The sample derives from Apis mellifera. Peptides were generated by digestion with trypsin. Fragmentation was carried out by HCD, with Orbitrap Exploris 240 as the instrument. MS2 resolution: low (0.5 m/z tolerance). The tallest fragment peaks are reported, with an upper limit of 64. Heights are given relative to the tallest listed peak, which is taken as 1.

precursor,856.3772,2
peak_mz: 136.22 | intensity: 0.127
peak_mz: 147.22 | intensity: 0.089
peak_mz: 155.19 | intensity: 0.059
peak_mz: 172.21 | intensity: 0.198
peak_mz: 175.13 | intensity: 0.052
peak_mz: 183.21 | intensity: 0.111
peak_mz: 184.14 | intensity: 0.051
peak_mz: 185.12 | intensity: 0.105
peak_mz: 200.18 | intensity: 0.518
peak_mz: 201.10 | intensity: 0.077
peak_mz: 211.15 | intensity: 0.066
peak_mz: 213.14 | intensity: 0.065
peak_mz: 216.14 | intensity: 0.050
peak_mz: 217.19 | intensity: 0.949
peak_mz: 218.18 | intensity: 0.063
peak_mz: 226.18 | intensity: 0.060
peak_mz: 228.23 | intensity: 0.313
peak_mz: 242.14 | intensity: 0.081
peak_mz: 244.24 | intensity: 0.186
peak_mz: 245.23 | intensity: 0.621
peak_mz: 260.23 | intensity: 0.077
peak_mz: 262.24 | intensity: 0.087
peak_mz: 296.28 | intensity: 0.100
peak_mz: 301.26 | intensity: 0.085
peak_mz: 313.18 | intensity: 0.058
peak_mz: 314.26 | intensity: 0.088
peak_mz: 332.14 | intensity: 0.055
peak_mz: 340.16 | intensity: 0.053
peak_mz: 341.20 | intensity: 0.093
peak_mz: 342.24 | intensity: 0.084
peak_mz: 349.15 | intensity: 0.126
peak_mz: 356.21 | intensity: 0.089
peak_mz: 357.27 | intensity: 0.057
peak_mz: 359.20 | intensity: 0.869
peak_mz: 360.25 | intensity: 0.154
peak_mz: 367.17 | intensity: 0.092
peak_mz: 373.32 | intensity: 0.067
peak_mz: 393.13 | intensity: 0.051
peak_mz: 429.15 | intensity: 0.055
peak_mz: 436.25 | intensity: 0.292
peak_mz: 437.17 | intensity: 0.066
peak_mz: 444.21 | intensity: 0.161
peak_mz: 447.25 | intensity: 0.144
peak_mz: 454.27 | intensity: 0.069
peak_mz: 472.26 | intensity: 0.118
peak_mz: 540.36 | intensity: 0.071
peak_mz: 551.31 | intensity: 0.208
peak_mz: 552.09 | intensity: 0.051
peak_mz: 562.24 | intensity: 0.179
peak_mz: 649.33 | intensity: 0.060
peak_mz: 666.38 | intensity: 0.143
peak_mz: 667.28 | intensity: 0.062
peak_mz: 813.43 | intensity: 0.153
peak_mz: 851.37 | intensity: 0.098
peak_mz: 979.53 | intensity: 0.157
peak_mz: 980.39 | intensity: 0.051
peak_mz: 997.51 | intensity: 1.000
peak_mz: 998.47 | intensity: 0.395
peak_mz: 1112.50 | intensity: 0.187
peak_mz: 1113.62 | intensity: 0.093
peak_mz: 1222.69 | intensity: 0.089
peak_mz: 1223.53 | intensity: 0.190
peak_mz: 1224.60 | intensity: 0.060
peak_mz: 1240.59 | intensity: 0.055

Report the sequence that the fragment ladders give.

Neutral mass 1710.740 Da (precursor m/z 856.3772, 2+).

y series, C-terminal end first, starting from the mass of water plus a proton (19.018):
y1 147.22: +128.20 = K/Q
y2 262.24: +115.02 = D
y3 349.15: +86.91 = S
y4 436.25: +87.10 = S
y5 551.31: +115.06 = D
y6 666.38: +115.07 = D
y7 813.43: +147.05 = F
y9 997.51: +184.08 = a gap that fits A + L/I, or P + S (order open)
y10 1112.50: +114.99 = D
y11 1240.59: +128.09 = K/Q
Delta mass, final y ion to intact peptide (MH+): 471.16 = a gap of unknown composition

b ladder from the N-terminus, baseline proton = 1.007:
b2 245.23: +244.22 = a gap that fits D + E, or F + P, or L/I + M, or M(+15.99) + P (order open)
b3 359.20: +113.97 = N
b4 472.26: +113.06 = L/I

These steps get as far as [gap 244.22]NL(K/Q)D[gap 184.08]FDDSSD(K/Q), leaving the gaps open. L stands for leucine or isoleucine, which have the same mass.

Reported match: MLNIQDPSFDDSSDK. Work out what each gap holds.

ML weighs 244.125, for the gap of 244.22.
PS weighs 184.085, for the gap of 184.08.
Its calculated mass is 1710.741 Da, and the precursor gives 1710.740.

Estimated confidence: high, 99%
Ion assignments:
| m/z | ion |
|---|---|
| 147.22 | y_1 |
| 217.19 | a_2 |
| 244.24 | y_2-H2O |
| 245.23 | b_2 |
| 262.24 | y_2 |
| 332.14 | y_3-NH3 |
| 341.20 | b_3-H2O |
| 349.15 | y_3 |
| 359.20 | b_3 |
| 360.25 | b_3 M+1 |
| 436.25 | y_4 |
| 437.17 | y_4 M+1 |
| 454.27 | b_4-H2O |
| 472.26 | b_4 |
| 551.31 | y_5 |
| 649.33 | y_6-NH3 |
| 666.38 | y_6 |
| 667.28 | y_6 M+1 |
| 813.43 | y_7 |
| 979.53 | y_9-H2O |
| 997.51 | y_9 |
| 998.47 | y_9 M+1 |
| 1112.50 | y_10 |
| 1113.62 | y_10 M+1 |
| 1223.53 | y_11-NH3 |
| 1224.60 | y_11-NH3 M+1 |
| 1240.59 | y_11 |